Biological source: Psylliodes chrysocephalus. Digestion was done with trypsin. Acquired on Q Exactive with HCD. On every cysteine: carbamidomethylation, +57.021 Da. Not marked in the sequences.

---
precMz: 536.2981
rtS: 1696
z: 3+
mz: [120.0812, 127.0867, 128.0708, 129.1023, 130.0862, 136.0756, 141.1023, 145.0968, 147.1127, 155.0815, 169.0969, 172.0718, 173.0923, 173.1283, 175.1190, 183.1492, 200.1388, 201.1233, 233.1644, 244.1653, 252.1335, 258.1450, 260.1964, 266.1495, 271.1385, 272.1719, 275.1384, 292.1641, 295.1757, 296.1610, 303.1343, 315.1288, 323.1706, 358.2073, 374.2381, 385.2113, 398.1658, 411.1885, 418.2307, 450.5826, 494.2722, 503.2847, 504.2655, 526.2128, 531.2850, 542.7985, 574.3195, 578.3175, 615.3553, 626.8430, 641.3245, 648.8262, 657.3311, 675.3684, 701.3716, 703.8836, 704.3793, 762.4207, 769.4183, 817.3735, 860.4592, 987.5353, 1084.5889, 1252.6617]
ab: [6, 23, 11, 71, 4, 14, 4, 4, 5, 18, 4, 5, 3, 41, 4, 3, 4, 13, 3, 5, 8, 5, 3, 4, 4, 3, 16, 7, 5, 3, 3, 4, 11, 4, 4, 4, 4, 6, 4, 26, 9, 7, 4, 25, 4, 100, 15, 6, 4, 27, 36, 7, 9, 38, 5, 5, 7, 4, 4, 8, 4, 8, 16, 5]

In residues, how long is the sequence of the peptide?
Residue count: 15.

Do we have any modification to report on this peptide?
No.

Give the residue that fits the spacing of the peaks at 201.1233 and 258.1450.
The gap is 57.0217, which matches glycine (G), residue mass 57.0215.

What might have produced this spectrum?
* SLGPPAPPQFSQKPR | high

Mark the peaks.
immonium F = 120.08 | internal GP-CO = 127.09 | internal PA-CO = 141.10 | internal GP = 155.08 | internal PA = 169.10 | a2 = 173.13 | y1 = 175.12 | b2 = 201.12 | internal GPP = 252.13 | b3 = 258.15 | internal PPA = 266.15 | y2 = 272.17 | internal PPQ = 323.17 | y12+++ = 450.58 | y8++ = 494.27 | y9++ = 542.80 | y10++ = 578.32 | y5 = 615.36 | y11++ = 626.84 | y12++ = 675.37 | y13++ = 703.88 | y13++ isotope = 704.38 | y6 = 762.42 | y8 = 987.54 | y9 = 1084.59
Probably mixed in: YKPPTDDLTAENLK [z=3] - y1 = 147.11 | y2 = 260.20 | b2 = 292.16 | y3 = 374.24 | y4 = 503.28 | y5 = 574.32 | b7 = 817.37